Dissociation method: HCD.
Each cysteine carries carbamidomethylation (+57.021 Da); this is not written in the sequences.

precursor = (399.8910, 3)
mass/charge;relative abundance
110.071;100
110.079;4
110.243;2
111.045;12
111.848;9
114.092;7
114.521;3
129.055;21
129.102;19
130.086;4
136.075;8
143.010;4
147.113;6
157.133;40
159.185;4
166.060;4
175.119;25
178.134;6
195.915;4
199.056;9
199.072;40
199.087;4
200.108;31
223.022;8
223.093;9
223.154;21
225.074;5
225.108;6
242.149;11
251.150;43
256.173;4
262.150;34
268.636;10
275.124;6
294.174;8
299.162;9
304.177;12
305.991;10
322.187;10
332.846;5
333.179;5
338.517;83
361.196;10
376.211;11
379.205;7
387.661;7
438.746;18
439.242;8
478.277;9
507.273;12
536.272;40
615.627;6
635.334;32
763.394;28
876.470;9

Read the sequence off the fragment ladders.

The precursor ion (m/z 399.8910, charge 3+) has a neutral mass of 1196.651 Da.

The y-ion series, read from the C-terminus, with a start of 19.018 (water plus a proton):
y1 175.119: +156.101 = R
y2 262.150: +87.031 = S
y4 536.272: +274.122 = maybe H + H
y5 635.334: +99.062 = V
y6 763.394: +128.060 = Q
y7 876.470: +113.076 = L/I
Last y -> MH+ (whole peptide): 321.19 = a gap of unknown composition

These steps get as far as [321.19 Da]LQV[274.122 Da]SR, leaving the gaps open. Leu and Ile weigh the same, so both are written L.

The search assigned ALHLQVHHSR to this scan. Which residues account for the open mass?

321.19: ALH, 321.180 by calculation
274.122: HH, 274.118 by calculation
The peptide's calculated mass is 1196.653 Da.

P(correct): 99%
Fragment assignments: 110.071 (imm(H)), 157.133 (a2), 175.119 (y1), 200.108 (y3^2), 223.154 (int. LH-CO), 242.149 (int. LQ), 251.150 (int. LH), 262.150 (y2), 268.636 (y4^2), 275.124 (int. HH), 304.177 (b3-H2O), 322.187 (b3), 338.517 (y8^3), 376.211 (y9^3), 379.205 (int. HLQ), 438.746 (y7^2), 478.277 (int. HLQV), 507.273 (y8^2), 536.272 (y4), 635.334 (y5), 763.394 (y6), 876.470 (y7)